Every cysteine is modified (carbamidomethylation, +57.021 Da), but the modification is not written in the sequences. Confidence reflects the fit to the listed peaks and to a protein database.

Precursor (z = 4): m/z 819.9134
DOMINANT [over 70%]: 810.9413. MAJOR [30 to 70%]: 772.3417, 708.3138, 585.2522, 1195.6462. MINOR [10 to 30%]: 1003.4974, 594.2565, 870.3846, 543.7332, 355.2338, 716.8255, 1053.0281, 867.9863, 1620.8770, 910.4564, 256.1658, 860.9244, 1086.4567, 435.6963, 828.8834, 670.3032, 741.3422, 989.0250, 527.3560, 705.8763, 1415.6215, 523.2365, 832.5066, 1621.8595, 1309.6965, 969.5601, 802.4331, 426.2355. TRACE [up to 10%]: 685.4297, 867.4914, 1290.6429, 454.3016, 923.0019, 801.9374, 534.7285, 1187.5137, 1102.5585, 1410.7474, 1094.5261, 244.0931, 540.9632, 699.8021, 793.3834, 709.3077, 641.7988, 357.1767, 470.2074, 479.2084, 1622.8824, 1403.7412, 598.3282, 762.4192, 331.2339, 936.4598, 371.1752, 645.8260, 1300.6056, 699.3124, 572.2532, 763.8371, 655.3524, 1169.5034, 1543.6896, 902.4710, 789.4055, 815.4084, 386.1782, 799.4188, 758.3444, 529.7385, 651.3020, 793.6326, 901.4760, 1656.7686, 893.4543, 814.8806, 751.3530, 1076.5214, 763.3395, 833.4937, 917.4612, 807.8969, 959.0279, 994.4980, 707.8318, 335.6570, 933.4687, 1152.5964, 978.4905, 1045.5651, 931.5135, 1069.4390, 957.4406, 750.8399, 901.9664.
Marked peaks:
331.23,y3 +IAK
527.36,y5 +PV
685.43,y7 +GT
969.56,y9 +HF
1195.65,y11 +PE
598.33,y11++
1309.70,y12 +N
655.35,y12++
1410.75,y13 +T
705.88,y13++
762.42,y14++ +L
1620.88,y15 +P
810.94,y15++
540.96,y15+++
867.49,y16++ +L
931.51,y17++ +Q
989.03,y18++ +D
1045.57,y19++ +L
386.18,b3 +(+43.01)-GER
523.24,b4 +H
670.30,b5 +F
335.66,b5++
741.34,b6 +A
371.18,b6++
870.38,b7 +E
435.70,b7++
479.21,b8++ +S
1086.46,b9 +E
543.73,b9++
1187.51,b10 +T
594.26,b10++
1300.61,b11 +L
1415.62,b12 +D
708.31,b12++
1543.69,b13 +Q
772.34,b13++
1656.77,b14 +L
828.88,b14++
801.94,y15-H2O++
802.43,y15-NH3++
923.00,y17-NH3++
470.21,b8-H2O++
1069.44,b9-NH3
534.73,b9-H2O++
1169.50,b10-H2O
585.25,b10-H2O++
641.80,b11-H2O++
699.31,b12-H2O++
699.80,b12-NH3++
763.34,b13-H2O++
763.84,b13-NH3++
815.41,prec-H2O++++
244.09,int DQ
357.18,int LDQ
426.24,int PLTN
867.99,y16++ iso1
Best hit: (+43.01)-GERHFAESETLDQLPLTNPEHFGTPVIAK, firm
Molecular formula: C145H222N40O47 | Monoisotopic mass: 3275.6211 Da | Explained intensity: 68% | Backbone bonds with an ion: 20 of 28 | Protein's organism: Homo sapiens | Precursor neutral mass: 3275.624 Da | Order taken from the database: G1-R3, P19-E20, H21-F22, G23-T24, P25-V26, I27-K29

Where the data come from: The biological material was derived from Homo sapiens. Experimental condition: strain: U2OS; treatment: hydroxyurea; time: 24 h; extract: His10-SUMO-2 conjugate purification (denaturing). The digestion used trypsin. For these spectra the fragmentation method was HCD.